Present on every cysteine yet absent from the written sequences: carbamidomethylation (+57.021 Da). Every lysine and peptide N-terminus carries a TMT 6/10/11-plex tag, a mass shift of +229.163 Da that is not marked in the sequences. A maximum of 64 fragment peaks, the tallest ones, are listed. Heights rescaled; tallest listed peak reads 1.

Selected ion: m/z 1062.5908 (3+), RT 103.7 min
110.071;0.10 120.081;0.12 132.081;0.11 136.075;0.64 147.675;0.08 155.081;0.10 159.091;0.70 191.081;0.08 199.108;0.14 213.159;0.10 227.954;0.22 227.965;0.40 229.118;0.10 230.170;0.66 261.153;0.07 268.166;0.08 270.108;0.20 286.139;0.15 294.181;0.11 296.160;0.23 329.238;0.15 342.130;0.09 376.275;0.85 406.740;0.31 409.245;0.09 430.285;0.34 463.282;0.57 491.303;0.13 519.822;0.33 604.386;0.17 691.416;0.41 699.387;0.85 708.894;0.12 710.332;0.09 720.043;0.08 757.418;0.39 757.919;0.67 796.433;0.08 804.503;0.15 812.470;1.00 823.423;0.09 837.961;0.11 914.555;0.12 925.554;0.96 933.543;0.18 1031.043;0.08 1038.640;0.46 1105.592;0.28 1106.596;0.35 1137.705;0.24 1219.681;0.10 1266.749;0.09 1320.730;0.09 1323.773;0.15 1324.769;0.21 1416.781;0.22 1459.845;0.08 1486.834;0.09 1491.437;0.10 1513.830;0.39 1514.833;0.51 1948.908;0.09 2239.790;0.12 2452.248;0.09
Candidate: VTPGDIILVEGYWPPTIGDEISLDK [90%]
Chemical formula: C142[13C]8H235N29[15N]2O44
Mass error: +6.0 ppm
Intensity explained: 76%
Bond coverage: 19 of 24
Protein: Large ribosomal subunit protein bL21m (mRpL21, Q9VVX4)
Position in protein: 91-115
Measured neutral mass: 3184.751 Da
Peak annotations:
376.275 → y1
491.303 → y2
604.386 → y3
691.416 → y4
804.503 → y5
933.543 → y6
1105.592 → y8
1416.781 → y11
708.894 → y11(2+)
1513.830 → y12
757.418 → y12(2+)
329.238 → b1
430.285 → b2
699.387 → b5
812.470 → b6
925.554 → b7
1038.640 → b8
1137.705 → b9
1266.749 → b10
1323.773 → b11
1486.834 → b12
294.181 → y3-17(2+)
155.081 → internal-PG
199.108 → internal-TP
213.159 → internal-LV
229.118 → internal-DI
270.108 → internal-PGD
286.139 → internal-GDI
296.160 → internal-PPT
409.245 → internal-PPTI
136.075 → imm. Y
159.091 → imm. W
230.170 → cleaved tag
757.919 → y12(2+) M+1
1106.596 → y8 M+1
1324.769 → b11 M+1
1514.833 → y12 M+1

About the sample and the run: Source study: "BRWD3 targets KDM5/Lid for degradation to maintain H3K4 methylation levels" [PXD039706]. Organism: Drosophila melanogaster. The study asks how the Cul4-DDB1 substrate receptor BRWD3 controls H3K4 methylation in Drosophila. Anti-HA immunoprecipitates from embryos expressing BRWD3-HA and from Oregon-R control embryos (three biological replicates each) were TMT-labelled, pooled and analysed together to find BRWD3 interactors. The sample: material: embryos; time: 18-24 h after egg laying; extract: anti-HA immunoprecipitation; mixed conditions: BRWD3-HA IP and Oregon-R control IP, 3 replicates each. Enzyme: trypsin. These are HCD spectra acquired on Orbitrap Fusion.